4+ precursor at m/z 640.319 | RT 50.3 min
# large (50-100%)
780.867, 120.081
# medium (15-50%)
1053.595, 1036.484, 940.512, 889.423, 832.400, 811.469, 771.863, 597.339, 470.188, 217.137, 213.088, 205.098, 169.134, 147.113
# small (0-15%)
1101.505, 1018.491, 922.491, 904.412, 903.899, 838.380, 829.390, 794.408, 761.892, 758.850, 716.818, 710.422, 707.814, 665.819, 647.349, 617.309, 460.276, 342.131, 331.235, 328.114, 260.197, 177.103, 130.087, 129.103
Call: FIESAKIMDPDEQLETLHEALK picked at isotope +1 (confidence 85%)
Matched intensity: 50% | Bond coverage: 10 of 21 | Protein match: N-chimaerin (CHN1, P15882) | Species: Homo sapiens | Measured neutral mass: 2557.247 Da (M+1 peak) | Residues whose order the peaks leave open: F1-D9, P10-Q13
Ions assigned: 147.113 y1+ +K; 260.197 y2+ +L; 331.235 y3+ +A; 460.276 y4+ +E; 597.339 y5+ +H; 710.422 y6+ +L; 811.469 y7+ +T; 940.512 y8+ +E; 1053.595 y9+ +L; 761.892 y13++; 129.103 y1-H2O+; 130.087 y1-NH3+; 1018.491 b9-NH3+; 213.088 int. DP; 328.114 int. DPD; 342.131 int. PDE; 470.188 int. PDEQ; 120.081 imm F

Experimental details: The sample comes from Homo sapiens. For digestion, trypsin was used. Fragmented by HCD.